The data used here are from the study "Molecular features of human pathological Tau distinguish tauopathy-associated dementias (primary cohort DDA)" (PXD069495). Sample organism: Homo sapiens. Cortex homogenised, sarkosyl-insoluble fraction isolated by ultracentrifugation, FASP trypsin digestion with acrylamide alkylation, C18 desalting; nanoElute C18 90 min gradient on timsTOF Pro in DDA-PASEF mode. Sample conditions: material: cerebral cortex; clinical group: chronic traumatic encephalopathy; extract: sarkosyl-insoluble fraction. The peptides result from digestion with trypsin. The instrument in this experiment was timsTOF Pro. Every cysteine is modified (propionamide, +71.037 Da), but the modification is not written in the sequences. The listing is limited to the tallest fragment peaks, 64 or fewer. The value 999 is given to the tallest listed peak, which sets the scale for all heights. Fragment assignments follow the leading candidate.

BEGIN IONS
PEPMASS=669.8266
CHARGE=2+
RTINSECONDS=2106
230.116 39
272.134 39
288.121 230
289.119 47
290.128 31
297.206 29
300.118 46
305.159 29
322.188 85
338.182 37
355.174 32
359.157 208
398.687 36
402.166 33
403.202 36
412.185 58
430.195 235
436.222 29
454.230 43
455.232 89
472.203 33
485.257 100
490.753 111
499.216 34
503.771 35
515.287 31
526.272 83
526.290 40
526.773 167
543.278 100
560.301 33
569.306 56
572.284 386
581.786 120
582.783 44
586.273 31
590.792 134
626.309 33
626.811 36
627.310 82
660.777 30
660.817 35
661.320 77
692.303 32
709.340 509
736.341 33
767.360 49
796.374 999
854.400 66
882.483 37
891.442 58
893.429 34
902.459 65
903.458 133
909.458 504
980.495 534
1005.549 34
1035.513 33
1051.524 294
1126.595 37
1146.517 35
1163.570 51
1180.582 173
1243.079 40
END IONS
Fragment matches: 288.121 b3, 305.159 y2-NH3, 322.188 y2, 338.182 internal LSH, 359.157 b4, 398.687 y6(2+), 412.185 b5-H2O, 430.195 b5, 455.232 y7(2+), 485.257 y3, 490.753 y8(2+), 515.287 a6, 526.272 y9(2+), 543.278 b6, 572.284 y4, 581.786 y10-H2O(2+), 590.792 y10(2+), 626.309 y11(2+), 626.811 y11(2+) iso1, 660.817 precursor-H2O(2+), 661.320 precursor-NH3(2+), 709.340 y5, 767.360 b8, 796.374 y6, 854.400 b9, 891.442 y7-H2O, 909.458 y7, 980.495 y8, 1051.524 y9, 1146.517 b11-H2O, 1180.582 y10
Peptide: SAEAALSHSYFR
Chance of being right: 0.99
Modifications: none
Calculated mass: 1337.6364 Da
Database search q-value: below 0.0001
Organism: Homo sapiens
Neutral mass: 1337.639 Da
Cleavage: one end was not made by the enzyme